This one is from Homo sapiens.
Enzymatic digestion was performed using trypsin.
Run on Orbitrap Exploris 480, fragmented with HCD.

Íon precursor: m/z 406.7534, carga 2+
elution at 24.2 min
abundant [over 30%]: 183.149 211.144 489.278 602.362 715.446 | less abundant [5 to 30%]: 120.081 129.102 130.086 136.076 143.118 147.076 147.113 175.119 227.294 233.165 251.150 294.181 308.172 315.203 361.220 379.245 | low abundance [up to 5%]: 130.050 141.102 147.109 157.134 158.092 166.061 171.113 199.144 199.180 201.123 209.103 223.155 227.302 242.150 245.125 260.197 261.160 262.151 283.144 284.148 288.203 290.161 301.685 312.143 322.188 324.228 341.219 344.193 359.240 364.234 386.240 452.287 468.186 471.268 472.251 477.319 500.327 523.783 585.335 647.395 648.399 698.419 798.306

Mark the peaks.
158.09,y1-NH3
175.12,y1
183.15,a2
211.14,b2
242.15,internal LQ
245.13,y2-NH3
262.15,y2
301.69,y5^2+
324.23,b3
341.22,internal LQV
344.19,y3-NH3
361.22,y3
452.29,b4
471.27,y4-H2O
472.25,y4-NH3
489.28,y4
585.34,y5-NH3
602.36,y5
698.42,y6-NH3
715.45,y6

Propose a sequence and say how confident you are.
PLLQVSR (99%)